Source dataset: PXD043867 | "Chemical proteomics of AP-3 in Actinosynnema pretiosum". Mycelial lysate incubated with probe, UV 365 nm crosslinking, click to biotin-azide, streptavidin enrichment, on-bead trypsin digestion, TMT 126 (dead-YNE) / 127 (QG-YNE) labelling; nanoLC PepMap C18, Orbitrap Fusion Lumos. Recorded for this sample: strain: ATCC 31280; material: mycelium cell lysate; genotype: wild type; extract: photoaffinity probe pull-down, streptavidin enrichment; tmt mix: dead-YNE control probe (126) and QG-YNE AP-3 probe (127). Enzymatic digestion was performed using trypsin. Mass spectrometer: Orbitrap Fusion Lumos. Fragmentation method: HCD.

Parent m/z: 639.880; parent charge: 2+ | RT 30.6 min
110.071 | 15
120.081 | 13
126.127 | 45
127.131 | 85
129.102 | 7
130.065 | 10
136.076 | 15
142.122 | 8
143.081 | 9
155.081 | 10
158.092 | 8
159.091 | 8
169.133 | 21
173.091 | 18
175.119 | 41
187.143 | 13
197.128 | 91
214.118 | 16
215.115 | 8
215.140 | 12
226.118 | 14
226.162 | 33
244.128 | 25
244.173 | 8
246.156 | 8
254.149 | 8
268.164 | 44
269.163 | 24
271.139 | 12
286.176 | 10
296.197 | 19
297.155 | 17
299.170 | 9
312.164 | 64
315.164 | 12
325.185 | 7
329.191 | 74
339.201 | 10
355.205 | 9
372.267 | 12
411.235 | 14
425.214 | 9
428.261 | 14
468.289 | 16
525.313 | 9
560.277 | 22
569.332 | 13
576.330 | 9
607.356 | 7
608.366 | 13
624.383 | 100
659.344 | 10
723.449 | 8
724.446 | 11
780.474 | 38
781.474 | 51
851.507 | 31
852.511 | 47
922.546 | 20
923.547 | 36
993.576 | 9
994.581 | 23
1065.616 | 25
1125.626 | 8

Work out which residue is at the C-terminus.
R = arginine.

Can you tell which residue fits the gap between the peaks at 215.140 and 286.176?
The distance between the peaks is 71.036, which fits the residue mass of alanine (A), 71.037.

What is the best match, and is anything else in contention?
LTAAAAGVPVVPGR - confident, 99%

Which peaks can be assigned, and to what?
y1 = 175.119, y3 = 329.191, y4 = 428.261, y6 = 624.383, y7 = 723.449, y8 = 780.474, y10 = 922.546, y11 = 993.576, b2 = 215.140, b3 = 286.176, b10 = 851.507, y1-NH3 = 158.092, y2-NH3 = 215.115, y3-NH3 = 312.164, y4-NH3 = 411.235, y6-NH3 = 607.356, b2-H2O = 197.128, b3-H2O = 268.164, b4-H2O = 339.201, a2 = 187.143, int(AA) = 143.081, int(PG) = 155.081, int(TA) = 173.091, int(AAA) = 214.118, int(TAA-H2O) = 226.118, int(TAA) = 244.128, int(GVP) = 254.149, int(AAAG) = 271.139, int(VPV) = 296.197, int(AAGV) = 299.170, int(TAAA) = 315.164, int(AGVP) = 325.185

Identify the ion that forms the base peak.
Ion: y6. m/z: 624.383. Corresponds to the last 6 residues (PVVPGR), charge 1+.

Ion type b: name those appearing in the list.
b2, b3 and b10.